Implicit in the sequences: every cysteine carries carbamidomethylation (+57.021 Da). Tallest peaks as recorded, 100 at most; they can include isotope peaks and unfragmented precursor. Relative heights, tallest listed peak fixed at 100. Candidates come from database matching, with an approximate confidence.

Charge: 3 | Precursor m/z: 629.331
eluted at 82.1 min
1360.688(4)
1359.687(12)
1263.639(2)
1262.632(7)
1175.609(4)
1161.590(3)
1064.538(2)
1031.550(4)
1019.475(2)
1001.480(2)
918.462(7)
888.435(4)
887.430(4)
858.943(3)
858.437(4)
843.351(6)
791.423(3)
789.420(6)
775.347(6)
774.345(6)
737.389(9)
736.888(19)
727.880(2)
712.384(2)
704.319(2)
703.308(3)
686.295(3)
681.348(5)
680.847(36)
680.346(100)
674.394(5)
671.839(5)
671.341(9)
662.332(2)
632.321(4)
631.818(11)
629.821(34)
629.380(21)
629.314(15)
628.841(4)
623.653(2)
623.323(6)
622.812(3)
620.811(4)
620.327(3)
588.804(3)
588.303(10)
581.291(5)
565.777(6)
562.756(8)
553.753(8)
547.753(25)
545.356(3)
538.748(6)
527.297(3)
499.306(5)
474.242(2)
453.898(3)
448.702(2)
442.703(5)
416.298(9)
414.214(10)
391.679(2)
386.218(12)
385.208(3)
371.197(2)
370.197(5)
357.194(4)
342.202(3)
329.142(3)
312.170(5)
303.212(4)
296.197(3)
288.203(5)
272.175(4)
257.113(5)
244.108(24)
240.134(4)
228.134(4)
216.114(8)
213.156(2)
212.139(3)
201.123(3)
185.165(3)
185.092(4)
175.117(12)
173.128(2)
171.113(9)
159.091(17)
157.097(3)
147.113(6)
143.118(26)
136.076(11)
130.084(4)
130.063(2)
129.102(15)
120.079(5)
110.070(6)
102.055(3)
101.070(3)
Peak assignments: y12++ 680.346, y12++ M+1 680.847, a2 143.118, internal-GW 244.108, y13++ 736.888, immonium W 159.091, y1 175.117, a4 386.218, y12 1359.687, y11++ 631.818, b4 414.214, y10++ 588.303, y13++ M+1 737.389, y12-H2O++ 671.341, b2 171.113, internal-GW-CO 216.114, y7 918.462, y11 1262.632, precursor-H2O+++ 623.323, y6 789.420, y5 674.394, y12++ M+2 681.348, y12-H2O++ M+1 671.839, a5 499.306, y10 1175.609, b3 228.134, y8 1031.550, y12 M+1 1360.688, y11++ M+1 632.321, y2 303.212, y15++ 858.437, internal-IGW 357.194, internal-PS 185.092, b5 527.297, y15++ M+1 858.943, immonium E 102.055, internal-SL 201.123, internal-PS-CO 157.097, y10++ M+1 588.804, y4 545.356, y11-H2O++ 622.812, precursor-H2O+++ M+1 623.653, internal-SL-CO 173.128, y13-H2O++ 727.880, y11 M+1 1263.639
Peptide call: GIGWIPSGSLEDEKNKR
P(correct): 99%
Modified residues: none
Formula: C82H132N24O27
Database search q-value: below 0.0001
Organism: Mus musculus
Neutral mass: 1884.971 Da

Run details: The sample analysed here came from Mus musculus. Sample conditions: genotype: wild type; material: skeletal muscle; extract: integral membrane fraction (carbonate-extracted); time: adult. Digestion was done with trypsin.